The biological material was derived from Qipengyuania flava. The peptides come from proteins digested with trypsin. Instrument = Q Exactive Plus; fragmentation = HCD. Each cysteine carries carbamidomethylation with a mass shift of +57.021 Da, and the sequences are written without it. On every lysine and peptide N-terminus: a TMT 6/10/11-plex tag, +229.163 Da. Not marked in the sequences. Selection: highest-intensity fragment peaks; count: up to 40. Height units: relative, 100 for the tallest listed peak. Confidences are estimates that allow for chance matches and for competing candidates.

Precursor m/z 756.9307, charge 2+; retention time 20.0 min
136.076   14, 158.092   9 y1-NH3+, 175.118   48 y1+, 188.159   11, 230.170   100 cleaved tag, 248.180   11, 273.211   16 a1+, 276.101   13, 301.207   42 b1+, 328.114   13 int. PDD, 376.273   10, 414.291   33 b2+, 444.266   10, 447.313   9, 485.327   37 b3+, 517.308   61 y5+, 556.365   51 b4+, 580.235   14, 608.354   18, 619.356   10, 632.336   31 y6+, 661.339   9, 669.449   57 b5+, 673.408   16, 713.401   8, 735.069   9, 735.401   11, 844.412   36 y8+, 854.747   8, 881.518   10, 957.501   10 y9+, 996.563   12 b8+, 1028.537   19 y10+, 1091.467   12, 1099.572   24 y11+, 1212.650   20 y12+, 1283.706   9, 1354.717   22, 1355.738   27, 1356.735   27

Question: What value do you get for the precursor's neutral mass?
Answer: Take the m/z, subtract 1.00728, multiply what remains by 2, and you get 1511.847 Da.

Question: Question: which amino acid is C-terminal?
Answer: R = arginine.

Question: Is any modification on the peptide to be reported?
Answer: Modifications to report: none.

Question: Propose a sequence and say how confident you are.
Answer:
1. ALAALPDDATVAR [near certain]

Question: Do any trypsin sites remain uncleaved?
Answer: Missed sites: 0.